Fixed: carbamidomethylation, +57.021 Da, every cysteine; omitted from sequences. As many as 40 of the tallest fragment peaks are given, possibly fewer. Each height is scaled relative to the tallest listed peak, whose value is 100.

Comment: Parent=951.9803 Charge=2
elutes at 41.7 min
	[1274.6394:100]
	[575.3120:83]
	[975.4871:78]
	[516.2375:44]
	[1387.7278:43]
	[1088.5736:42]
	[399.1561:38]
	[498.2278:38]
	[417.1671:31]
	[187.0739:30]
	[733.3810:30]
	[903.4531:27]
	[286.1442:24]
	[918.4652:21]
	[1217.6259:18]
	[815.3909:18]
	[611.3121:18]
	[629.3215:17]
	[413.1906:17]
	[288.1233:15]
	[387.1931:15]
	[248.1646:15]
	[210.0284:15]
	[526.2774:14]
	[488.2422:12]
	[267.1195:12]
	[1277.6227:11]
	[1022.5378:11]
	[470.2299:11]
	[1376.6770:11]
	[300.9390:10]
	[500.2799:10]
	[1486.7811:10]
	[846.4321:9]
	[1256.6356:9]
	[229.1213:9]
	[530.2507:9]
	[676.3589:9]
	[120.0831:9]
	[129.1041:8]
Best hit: ETGEVIGEIGGQGTPTETK
Probability correct: 99%
Alternative assignments: nothing close
Modified residues: none; Formula: C79H131N21O33; Calculated mass: 1901.9218 Da; Mass error: +12.7 ppm; Share of listed intensity explained: 82%
Interpreted peaks: 248.1646 is y2; 575.3120 is y5; 676.3589 is y6; 733.3810 is y7; 918.4652 is y9; 975.4871 is y10; 488.2422 is y10^2; 1088.5736 is y11; 1217.6259 is y12; 1274.6394 is y13; 1387.7278 is y14; 1486.7811 is y15; 288.1233 is b3; 417.1671 is b4; 516.2375 is b5; 629.3215 is b6; 815.3909 is b8; 129.1041 is y1-H2O; 1256.6356 is y13-H2O; 399.1561 is b4-H2O; 498.2278 is b5-H2O; 611.3121 is b6-H2O; 187.0739 is internal-GE; 229.1213 is internal-EV; 286.1442 is internal-GEV; 387.1931 is internal-TGEV

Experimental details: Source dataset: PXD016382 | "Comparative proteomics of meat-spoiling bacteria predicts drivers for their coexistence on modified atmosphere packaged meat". Sample conditions: material: bacterial cells; medium: meat simulation medium; time: exponential growth phase. Protease for the digest: trypsin. Instrument and fragmentation method: Q Exactive HF-X, HCD.